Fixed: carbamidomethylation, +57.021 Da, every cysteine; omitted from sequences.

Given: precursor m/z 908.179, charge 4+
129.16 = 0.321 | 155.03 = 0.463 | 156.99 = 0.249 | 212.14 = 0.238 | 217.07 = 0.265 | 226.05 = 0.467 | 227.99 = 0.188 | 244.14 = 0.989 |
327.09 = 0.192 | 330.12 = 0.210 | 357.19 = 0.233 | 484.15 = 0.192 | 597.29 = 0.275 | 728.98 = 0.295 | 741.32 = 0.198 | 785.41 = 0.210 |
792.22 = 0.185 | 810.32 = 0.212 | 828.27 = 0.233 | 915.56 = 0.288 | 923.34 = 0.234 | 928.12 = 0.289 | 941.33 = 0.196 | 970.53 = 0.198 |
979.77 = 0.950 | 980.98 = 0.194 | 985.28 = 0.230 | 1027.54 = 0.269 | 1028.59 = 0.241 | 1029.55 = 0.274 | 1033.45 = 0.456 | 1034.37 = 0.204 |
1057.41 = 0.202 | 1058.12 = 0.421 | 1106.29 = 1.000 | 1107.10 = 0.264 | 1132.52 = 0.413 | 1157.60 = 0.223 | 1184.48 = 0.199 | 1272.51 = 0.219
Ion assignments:
| m/z | ion |
|---|---|
| 244.14 | y2 +PK |
| 357.19 | y3 +L |
| 1027.54 | y9 |
| 915.56 | y16^2+ |
| 979.77 | y18^2+ +GA |
| 1057.41 | y20^2+ +GV |
| 1106.29 | y21^2+ +P |
| 484.15 | b5 |
| 597.29 | b6 +L |
| 741.32 | b8 +GS |
| 828.27 | b9 +S |
| 941.33 | b10 +L |
| 1157.60 | b12 +TD |
| 129.16 | y1-H2O |
| 226.05 | y2-H2O |
| 970.53 | y18-H2O^2+ |
| 810.32 | b9-H2O |
| 923.34 | b10-H2O |
Call: SDSHGLGSSLTDSSSPGVGASCRPSSQPIMSQNLPK picked at isotope +1
How sure: 0.80
Observed mass: 3628.687 Da (M+1 peak)

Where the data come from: Taxon: Rattus norvegicus. The sample: material: cortical neuron lysate; time: 7 days in vitro; extract: GST-14-3-3 epsilon pull-down. The peptides result from digestion with trypsin. Acquired on Orbitrap Fusion. The fragment scans are low resolution (about ±0.5 m/z).